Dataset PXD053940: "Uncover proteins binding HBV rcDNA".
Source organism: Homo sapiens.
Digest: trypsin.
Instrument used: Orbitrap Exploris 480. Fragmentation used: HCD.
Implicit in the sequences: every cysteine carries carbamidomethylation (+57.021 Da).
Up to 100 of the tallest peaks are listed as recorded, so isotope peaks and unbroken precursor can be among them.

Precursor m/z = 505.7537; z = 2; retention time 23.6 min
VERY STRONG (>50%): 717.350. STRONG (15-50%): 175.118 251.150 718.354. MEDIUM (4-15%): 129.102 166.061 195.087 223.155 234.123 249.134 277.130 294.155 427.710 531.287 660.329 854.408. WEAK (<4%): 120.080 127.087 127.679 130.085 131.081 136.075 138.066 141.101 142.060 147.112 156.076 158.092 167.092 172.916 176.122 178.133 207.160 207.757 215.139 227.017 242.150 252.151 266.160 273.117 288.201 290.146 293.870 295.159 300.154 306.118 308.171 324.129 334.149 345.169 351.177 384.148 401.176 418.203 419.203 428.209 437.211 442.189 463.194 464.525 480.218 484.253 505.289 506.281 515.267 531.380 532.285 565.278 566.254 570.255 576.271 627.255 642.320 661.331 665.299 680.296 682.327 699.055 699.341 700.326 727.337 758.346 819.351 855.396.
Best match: (carb)-LHGELQDR
How sure: 0.85
Mods: carbamylation on the N-terminus
Chemical formula: C41H67N15O15
Monoisotopic mass: 1009.4941 Da
Error: -1.2 ppm
Species: Homo sapiens
Neutral mass: 1009.493 Da
Order taken from the database: none
Peaks accounted for: 717.350 y6, 175.118 y1, 718.354 y6 M+1, 531.287 y4, 294.155 b2, 660.329 y5, 129.102 a1, 195.087 HG internal, 854.408 y7, 427.710 y7(2+), 158.092 y1-NH3, 266.160 a2, 661.331 y5 M+1, 700.326 y6-NH3, 418.203 y3, 437.211 HGEL internal, 428.209 y7(2+) M+1, 699.341 y6-H2O, 480.218 b4, 351.177 b3, 324.129 HGE internal, 167.092 HG-CO internal, 290.146 y2, 401.176 y3-NH3, 306.118 HGE-H2O internal, 242.150 LQ internal, 176.122 y1 M+1, 273.117 y2-NH3, 295.159 b2 M+1, 642.320 y5-H2O, 300.154 GEL internal, 419.203 y3 M+1